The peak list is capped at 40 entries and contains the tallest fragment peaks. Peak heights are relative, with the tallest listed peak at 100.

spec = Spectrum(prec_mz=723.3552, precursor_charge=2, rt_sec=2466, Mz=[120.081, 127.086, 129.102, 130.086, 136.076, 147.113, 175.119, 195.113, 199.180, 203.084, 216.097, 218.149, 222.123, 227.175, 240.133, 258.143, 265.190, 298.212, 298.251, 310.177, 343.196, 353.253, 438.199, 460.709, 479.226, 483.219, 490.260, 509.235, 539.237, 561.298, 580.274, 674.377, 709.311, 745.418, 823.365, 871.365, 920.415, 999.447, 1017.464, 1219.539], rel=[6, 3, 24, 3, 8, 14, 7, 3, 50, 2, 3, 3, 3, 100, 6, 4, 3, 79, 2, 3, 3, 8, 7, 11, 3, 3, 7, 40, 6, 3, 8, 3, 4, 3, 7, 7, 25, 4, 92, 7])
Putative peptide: LLAMPPNETC[Carbamidomethyl]TAK, probability 99%
Formula: C61H104N16O20S2; Error: -6.6 ppm; Cleavages seen: 10 of 12; Organism: Mus musculus; Residues the ladder does not order: C10-T11
Labelled peaks: 147.113 (y1), 218.149 (y2), 479.226 (y4), 580.274 (y5), 709.311 (y6), 823.365 (y7), 920.415 (y8), 460.709 (y8(2+)), 1017.464 (y9), 509.235 (y9(2+)), 1219.539 (y11), 227.175 (b2), 298.212 (b3), 129.102 (y1-H2O), 130.086 (y1-NH3), 999.447 (y9-H2O), 199.180 (a2), 195.113 (int. PP), 203.084 (int. AM), 438.199 (int. PPNE)

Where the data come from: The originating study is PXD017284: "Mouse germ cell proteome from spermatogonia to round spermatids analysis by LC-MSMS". Sampled organism(s): Mus musculus. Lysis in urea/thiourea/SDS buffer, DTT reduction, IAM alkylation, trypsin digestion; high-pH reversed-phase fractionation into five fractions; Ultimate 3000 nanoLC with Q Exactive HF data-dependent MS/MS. Experimental condition: material: male germ cells; fraction: fraction 3. The sample was digested using trypsin. MS/MS on Q Exactive HF, fragmentation by HCD.